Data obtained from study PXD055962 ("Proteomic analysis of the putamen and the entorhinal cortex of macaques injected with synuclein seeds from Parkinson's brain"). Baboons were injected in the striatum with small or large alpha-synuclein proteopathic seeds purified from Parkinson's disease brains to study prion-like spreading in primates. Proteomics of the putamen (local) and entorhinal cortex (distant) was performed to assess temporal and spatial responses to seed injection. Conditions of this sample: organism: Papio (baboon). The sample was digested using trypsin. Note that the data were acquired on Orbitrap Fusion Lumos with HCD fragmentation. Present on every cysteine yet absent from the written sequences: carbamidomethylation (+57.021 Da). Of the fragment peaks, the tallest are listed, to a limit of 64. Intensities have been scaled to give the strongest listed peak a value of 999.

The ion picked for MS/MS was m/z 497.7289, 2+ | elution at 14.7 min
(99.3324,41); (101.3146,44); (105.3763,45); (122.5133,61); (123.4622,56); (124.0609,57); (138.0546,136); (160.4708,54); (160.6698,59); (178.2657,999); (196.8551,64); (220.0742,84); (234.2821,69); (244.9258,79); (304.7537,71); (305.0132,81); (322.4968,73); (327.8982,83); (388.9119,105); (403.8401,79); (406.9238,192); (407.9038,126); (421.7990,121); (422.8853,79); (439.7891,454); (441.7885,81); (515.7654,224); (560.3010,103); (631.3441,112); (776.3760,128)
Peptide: TDM[Oxidation]AGPSATK (weak, 60%)
Measured neutral mass: 993.443 Da
Interpreted peaks:
| m/z | ion |
|---|---|
| 560.3010 | y6 |
| 631.3441 | y7 |